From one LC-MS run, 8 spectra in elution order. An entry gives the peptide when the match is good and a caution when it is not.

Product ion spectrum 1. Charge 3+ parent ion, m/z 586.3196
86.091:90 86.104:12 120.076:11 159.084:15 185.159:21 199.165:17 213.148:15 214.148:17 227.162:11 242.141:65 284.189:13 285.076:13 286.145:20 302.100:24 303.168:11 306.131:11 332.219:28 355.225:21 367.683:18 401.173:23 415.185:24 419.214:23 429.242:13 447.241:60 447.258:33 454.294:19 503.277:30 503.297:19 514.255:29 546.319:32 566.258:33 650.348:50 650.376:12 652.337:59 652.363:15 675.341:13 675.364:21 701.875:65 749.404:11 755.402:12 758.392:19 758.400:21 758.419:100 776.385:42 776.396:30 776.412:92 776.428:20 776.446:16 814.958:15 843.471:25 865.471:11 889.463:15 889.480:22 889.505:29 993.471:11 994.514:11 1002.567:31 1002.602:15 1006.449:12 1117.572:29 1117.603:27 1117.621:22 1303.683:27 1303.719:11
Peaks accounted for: 447.26 -> y4, 546.32 -> y5, 675.36 -> y6, 776.41 -> y7, 889.51 -> y8, 1002.57 -> y9, 1117.60 -> y10, 1303.68 -> y11, 652.34 -> y11++, 701.88 -> y12++, 758.42 -> y13++, 814.96 -> y14++, 843.47 -> y15++, 355.23 -> b4, 454.29 -> b5, 755.40 -> b7, 429.24 -> y4-H2O, 758.40 -> y7-H2O, 749.40 -> y13-H2O++
Proposed sequence: AGILVWDLITEVN(+0.98)GKK
ID confidence: 95%
Modified residues: deamidation on N13; Calculated mass: 1755.9771 Da; Measured neutral mass: 1755.937 Da

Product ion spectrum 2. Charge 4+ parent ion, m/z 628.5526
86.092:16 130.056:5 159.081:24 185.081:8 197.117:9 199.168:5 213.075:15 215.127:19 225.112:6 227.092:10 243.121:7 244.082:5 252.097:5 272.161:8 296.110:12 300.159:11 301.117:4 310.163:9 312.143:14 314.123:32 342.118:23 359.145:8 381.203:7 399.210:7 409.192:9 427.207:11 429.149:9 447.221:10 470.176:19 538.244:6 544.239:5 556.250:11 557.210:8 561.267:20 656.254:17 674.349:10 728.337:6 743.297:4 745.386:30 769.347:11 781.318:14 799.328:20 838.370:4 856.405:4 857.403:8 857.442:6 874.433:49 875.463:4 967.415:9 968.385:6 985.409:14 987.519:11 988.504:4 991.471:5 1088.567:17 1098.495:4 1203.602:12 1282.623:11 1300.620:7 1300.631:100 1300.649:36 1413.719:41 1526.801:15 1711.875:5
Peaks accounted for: 447.22 -> y3, 561.27 -> y4, 674.35 -> y5, 745.39 -> y6, 874.43 -> y7, 987.52 -> y8, 1088.57 -> y9, 1203.60 -> y10, 1300.65 -> y11, 1413.72 -> y12, 1526.80 -> y13, 427.21 -> b4, 556.25 -> b5, 799.33 -> b7, 985.41 -> b8, 1098.50 -> b9, 544.24 -> y4-NH3, 856.41 -> y7-H2O, 857.40 -> y7-NH3, 1282.62 -> y11-H2O, 538.24 -> b5-H2O, 781.32 -> b7-H2O, 967.42 -> b8-H2O, 968.39 -> b8-NH3, 656.25 -> internal PEDQW
Proposed sequence: ELSPEDQWLLPDTIEAINHYK
ID confidence: 75%
Measured neutral mass: 2510.181 Da

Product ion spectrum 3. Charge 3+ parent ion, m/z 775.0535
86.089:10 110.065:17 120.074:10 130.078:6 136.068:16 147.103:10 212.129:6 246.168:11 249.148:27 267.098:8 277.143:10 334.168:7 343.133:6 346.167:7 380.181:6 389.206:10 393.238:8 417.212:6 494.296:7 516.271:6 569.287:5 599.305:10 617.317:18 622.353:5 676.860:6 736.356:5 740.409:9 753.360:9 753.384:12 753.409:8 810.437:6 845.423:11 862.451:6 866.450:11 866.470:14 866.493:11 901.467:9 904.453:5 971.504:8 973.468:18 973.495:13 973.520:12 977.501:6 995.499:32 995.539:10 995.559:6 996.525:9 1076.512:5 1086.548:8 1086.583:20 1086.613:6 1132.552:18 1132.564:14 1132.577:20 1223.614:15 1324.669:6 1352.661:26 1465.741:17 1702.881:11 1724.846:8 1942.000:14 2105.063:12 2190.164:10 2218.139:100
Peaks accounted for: 494.30 -> y4, 622.35 -> y5, 753.41 -> y6, 866.47 -> y7, 995.54 -> y8, 1132.58 -> y9, 1702.88 -> y14, 901.47 -> y15++, 995.50 -> y17++, 736.36 -> y6-NH3, 977.50 -> y8-H2O
Proposed sequence: (+57.02)-LYGMVTLDQIHEIMQTFVK
ID confidence: 75%
Measured neutral mass: 2322.139 Da

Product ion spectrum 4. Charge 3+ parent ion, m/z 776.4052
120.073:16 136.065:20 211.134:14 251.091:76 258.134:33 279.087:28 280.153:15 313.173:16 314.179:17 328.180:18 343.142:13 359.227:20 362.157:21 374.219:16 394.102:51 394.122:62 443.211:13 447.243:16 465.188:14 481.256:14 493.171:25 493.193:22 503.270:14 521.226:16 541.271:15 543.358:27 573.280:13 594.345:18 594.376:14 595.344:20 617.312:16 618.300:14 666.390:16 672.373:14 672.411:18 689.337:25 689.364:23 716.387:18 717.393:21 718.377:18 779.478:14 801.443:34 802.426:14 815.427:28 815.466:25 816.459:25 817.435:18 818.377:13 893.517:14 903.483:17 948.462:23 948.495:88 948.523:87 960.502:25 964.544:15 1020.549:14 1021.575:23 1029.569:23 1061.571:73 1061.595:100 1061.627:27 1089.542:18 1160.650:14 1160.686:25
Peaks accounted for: 716.39 -> y6, 815.47 -> y7, 595.34 -> b6, 666.39 -> b7, 779.48 -> b8, 893.52 -> b9, 964.54 -> b10, 1021.58 -> b11
Proposed sequence: APLAQ(+0.98)IAINAGYDGGVVVNEVQK
ID confidence: 50%
Measured neutral mass: 2326.194 Da

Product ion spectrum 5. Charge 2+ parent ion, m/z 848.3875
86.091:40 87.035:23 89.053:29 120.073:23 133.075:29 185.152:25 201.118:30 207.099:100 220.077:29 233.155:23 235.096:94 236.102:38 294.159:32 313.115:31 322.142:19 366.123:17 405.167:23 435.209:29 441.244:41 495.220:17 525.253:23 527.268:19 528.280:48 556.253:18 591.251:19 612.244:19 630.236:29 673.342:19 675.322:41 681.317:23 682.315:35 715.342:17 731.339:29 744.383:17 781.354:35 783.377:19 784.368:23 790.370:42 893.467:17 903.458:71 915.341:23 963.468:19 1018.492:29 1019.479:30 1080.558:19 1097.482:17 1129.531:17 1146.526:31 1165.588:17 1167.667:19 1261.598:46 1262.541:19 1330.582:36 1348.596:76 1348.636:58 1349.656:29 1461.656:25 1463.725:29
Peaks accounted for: 441.24 -> y3, 528.28 -> y4, 790.37 -> y6, 903.46 -> y7, 1018.49 -> y8, 1146.53 -> y9, 1261.60 -> y10, 1348.60 -> y11, 1461.66 -> y12, 731.34 -> y12++, 1129.53 -> y9-NH3, 1330.58 -> y11-H2O
Proposed sequence: SFLSN(+0.98)QDLDFSFFK
ID confidence: 95%
Modified residues: deamidation on N5; Calculated mass: 1694.7828 Da; Measured neutral mass: 1694.760 Da

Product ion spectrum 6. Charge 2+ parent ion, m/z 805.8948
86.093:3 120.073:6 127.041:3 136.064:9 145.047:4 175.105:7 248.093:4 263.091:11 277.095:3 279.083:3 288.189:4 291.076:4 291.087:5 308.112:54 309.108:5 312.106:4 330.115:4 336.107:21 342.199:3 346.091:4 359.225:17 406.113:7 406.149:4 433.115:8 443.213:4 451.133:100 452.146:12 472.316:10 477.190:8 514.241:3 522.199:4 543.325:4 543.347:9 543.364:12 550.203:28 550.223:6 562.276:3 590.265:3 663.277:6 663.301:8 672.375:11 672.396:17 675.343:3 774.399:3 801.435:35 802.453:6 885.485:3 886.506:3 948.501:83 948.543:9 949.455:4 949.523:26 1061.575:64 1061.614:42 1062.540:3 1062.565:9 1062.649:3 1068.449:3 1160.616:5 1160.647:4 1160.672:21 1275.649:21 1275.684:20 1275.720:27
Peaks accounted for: 472.32 -> y4, 543.36 -> y5, 672.40 -> y6, 801.44 -> y7, 948.50 -> y8, 1061.61 -> y9, 1160.67 -> y10, 1275.68 -> y11, 550.22 -> b4, 663.30 -> b5, 1068.45 -> b8, 443.21 -> internal EEAI
Proposed sequence: (+57.02)-DYDVLFEEAIALR
ID confidence: 60%
Could also be: D(+57.02)YDVLFEEAIALR [10%]
Same sequence; the site is what is uncertain.
Measured neutral mass: 1609.775 Da

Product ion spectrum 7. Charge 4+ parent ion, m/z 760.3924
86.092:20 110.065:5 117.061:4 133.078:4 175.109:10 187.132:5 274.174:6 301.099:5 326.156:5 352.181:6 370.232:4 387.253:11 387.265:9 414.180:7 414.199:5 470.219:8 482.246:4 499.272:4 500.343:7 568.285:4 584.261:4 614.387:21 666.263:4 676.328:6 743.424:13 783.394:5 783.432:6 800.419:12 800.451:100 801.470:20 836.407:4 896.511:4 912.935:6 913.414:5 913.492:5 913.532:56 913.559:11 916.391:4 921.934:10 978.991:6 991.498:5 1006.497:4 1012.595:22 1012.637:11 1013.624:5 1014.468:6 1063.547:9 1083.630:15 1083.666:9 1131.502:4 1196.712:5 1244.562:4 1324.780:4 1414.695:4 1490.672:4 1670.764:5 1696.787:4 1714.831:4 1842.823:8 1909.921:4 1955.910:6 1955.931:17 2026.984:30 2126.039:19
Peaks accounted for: 387.27 -> y3, 500.34 -> y4, 614.39 -> y5, 743.42 -> y6, 800.45 -> y7, 913.56 -> y8, 1012.60 -> y9, 1083.67 -> y10, 1196.71 -> y11, 1324.78 -> y12, 470.22 -> b4, 584.26 -> b5, 1714.83 -> b14, 1842.82 -> b15, 921.93 -> b15++, 1955.93 -> b16, 2026.98 -> b17, 676.33 -> b17+++, 2126.04 -> b18, 1063.55 -> b18++, 783.43 -> y7-NH3, 896.51 -> y8-NH3, 1696.79 -> b14-H2O, 912.94 -> b15-H2O++, 913.41 -> b15-NH3++
Proposed sequence: (+57.02)-SPLDNKPFEEYLHSQIAVIGENILVR
ID confidence: 40%
Measured neutral mass: 3037.540 Da

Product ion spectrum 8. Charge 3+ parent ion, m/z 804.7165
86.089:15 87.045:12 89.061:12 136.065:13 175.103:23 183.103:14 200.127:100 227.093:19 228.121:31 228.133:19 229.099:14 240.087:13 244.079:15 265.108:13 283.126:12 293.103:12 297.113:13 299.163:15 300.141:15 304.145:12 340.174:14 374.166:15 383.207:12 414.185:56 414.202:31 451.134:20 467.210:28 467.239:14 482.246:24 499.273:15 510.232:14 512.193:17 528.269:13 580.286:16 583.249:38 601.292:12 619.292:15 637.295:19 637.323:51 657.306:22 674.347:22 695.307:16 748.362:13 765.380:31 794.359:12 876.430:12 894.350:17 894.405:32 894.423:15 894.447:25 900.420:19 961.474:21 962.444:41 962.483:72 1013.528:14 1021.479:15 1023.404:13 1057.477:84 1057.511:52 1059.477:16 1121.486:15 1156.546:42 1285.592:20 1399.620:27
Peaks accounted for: 637.32 -> y5, 765.38 -> y6, 894.42 -> y7, 1057.48 -> y8, 1156.55 -> y9, 1285.59 -> y10, 1399.62 -> y11, 1057.51 -> y17++, 228.13 -> b2, 299.16 -> b3, 414.20 -> b4, 674.35 -> b6, 900.42 -> b8, 1013.53 -> b9, 748.36 -> y6-NH3, 876.43 -> y7-H2O, 374.17 -> internal FPE
Proposed sequence: (+57.02)-GLADIFPEINEVYEQGLYER
ID confidence: 70%
Measured neutral mass: 2411.128 Da

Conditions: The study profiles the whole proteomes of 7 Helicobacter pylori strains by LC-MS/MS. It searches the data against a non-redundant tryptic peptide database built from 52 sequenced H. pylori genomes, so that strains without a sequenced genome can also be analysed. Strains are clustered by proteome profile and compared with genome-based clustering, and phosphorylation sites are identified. Recorded for this sample: organism: Helicobacter pylori. Proteolytic enzyme: trypsin.